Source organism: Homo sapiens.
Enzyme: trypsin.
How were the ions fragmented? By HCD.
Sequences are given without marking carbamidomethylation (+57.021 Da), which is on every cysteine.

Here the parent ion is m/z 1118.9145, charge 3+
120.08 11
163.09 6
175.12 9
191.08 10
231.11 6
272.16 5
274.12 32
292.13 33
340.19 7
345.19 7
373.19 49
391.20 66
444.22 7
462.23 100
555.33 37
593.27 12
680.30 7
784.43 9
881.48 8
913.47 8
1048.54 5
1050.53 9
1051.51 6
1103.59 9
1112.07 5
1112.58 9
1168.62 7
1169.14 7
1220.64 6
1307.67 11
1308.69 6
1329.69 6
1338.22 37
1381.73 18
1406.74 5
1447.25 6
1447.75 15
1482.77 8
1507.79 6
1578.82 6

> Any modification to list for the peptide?
Yes, it is modified: carbamylation on the N-terminus.

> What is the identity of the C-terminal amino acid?
Arginine, i.e. R.

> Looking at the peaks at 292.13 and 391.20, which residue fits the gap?
Taking the difference yields 99.07, in agreement with valine (V), residue mass 99.07.

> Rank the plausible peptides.
[Carbamyl]-FTVAMSPELIQQFLQATVSGLHETQPPSVR
Assignment confidence: high

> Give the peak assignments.
175.12 = y1, 555.33 = y5, 784.43 = y7, 913.47 = y8, 1050.53 = y9, 1220.64 = y11, 1307.67 = y12, 1406.74 = y13, 1507.79 = y14, 1578.82 = y15, 1112.07 = y20^2, 1168.62 = y21^2, 1338.22 = y24^2, 1381.73 = y25^2, 1447.25 = y26^2, 1482.77 = y27^2, 191.08 = b1, 292.13 = b2, 391.20 = b3, 462.23 = b4, 593.27 = b5, 680.30 = b6, 1329.69 = y24-17^2, 274.12 = b2-18, 373.19 = b3-18, 444.22 = b4-18, 163.09 = a1, 272.16 = int TVA, 340.19 = int PEL, 120.08 = imm(F), 1112.58 = y20^2 iso1, 1447.75 = y26^2 iso1

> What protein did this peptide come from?
Importin-9 (IPO9, Q96P70), residues 505 to 534.

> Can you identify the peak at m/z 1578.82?
The ion y15 gives the peak at m/z 1578.82; it corresponds to the last 15 residues (ATVSGLHETQPPSVR), charge 1+.